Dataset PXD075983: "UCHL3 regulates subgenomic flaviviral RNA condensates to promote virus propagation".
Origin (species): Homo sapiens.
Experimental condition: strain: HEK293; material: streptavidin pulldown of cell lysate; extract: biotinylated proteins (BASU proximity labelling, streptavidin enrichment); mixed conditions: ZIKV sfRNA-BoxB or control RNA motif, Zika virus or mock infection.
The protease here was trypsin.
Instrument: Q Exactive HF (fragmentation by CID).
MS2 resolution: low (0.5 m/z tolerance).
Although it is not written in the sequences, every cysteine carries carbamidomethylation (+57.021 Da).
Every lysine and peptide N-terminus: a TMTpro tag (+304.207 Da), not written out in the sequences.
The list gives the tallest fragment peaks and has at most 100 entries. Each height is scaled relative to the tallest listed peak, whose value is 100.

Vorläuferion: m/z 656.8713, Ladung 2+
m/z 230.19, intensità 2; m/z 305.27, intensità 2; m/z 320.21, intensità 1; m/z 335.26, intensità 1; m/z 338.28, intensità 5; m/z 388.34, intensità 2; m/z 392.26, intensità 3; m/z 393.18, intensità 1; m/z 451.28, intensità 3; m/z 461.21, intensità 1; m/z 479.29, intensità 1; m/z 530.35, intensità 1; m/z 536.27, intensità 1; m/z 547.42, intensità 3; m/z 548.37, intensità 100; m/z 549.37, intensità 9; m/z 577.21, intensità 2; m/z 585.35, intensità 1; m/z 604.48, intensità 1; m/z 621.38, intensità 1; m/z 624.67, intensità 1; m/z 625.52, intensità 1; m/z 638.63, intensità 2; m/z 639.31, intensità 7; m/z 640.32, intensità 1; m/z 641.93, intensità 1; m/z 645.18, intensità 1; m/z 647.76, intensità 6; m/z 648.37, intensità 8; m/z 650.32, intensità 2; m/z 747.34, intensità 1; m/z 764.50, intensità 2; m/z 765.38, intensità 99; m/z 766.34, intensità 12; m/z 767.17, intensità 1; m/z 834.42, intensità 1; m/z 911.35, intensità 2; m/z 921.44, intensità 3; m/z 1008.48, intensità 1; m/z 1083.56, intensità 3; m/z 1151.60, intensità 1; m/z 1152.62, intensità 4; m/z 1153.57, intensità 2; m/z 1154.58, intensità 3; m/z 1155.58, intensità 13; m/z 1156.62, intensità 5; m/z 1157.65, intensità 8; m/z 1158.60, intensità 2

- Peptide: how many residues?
  The peptide is 7 residues long.

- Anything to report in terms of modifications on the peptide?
  Negative.

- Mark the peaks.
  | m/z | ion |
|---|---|
| 392.26 | b(1) |
| 548.37 | y(2) |
| 549.37 | y(2) iso1 |
| 647.76 | parent-H2O++ |
| 650.32 | b(4) |
| 765.38 | b(5) |
| 766.34 | b(5) iso1 |
| 921.44 | y(6) |

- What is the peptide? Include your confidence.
  SSGNDPK
Est. probability: 0.99

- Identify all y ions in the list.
  y2 and y6.

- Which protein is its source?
  DNA-dependent metalloprotease SPRTN (SPRTN, Q9H040), residues 429 to 435.

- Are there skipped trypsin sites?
  Zero missed sites.